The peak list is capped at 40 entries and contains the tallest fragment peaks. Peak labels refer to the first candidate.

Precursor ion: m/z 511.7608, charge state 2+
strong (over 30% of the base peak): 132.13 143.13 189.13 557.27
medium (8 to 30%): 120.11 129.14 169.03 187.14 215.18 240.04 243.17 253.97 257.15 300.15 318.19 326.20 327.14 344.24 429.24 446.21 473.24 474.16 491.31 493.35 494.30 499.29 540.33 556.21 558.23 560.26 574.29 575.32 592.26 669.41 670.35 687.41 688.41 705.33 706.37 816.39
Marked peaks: 132.13: y1 +L, 189.13: y2 +G, 318.19: y3 +E, 257.15: b2 +QQ, 344.24: b3 +S, 491.31: b4 +F, 592.26: b5 +T, 705.33: b6 +I, 300.15: y3-H2O, 240.04: b2-NH3, 326.20: b3-H2O, 327.14: b3-NH3, 473.24: b4-H2O, 574.29: b5-H2O, 687.41: b6-H2O, 688.41: b6-NH3, 816.39: b7-H2O, 120.11: imm. F
Candidate: QQSFTIEGL
Assignment confidence: 0.99
PTMs: none | Calculated monoisotopic mass: 1021.5080 Da | Bonds covered: 7 of 8 | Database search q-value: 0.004

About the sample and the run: Protease: trypsin. Fragment spectra were generated by HCD and measured on Orbitrap Fusion. The fragment scans are low resolution (about ±0.5 m/z).